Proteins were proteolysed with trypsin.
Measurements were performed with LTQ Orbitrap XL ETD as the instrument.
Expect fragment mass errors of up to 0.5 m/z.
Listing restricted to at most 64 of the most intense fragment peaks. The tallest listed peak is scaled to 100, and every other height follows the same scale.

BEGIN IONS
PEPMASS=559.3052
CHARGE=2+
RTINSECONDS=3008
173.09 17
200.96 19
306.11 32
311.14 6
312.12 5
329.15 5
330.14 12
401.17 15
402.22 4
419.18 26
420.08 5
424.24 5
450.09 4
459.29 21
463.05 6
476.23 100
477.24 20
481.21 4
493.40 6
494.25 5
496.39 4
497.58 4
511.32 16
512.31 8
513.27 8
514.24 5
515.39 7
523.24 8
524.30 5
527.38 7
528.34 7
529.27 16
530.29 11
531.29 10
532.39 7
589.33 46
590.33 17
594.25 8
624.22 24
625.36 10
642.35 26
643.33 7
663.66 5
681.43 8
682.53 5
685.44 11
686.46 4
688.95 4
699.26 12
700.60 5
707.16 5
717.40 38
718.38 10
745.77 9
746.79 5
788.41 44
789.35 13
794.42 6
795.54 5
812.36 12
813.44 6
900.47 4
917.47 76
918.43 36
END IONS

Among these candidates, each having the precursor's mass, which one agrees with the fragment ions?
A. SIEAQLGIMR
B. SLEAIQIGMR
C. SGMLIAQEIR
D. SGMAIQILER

(A)

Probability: 99%
Annotation:
ion	m/z
y2	306.11
y3	419.18
y4	476.23
y5	589.33
y6	717.40
y7	788.41
y8	917.47
b2	200.96
b3	330.14
b4	401.17
b5	529.27
b6	642.35
b7	699.26
b8	812.36
y8-NH3	900.47
b6-H2O	624.22
b8-H2O	794.42
a2	173.09
y8 2+ or y4-NH3	459.29
y3 isotope	420.08
y4 isotope	477.24
y5 isotope	590.33
b6-H2O isotope	625.36
b6 isotope	643.33
y6 isotope	718.38
y7 isotope	789.35
b8 isotope	813.44
y8 isotope	918.43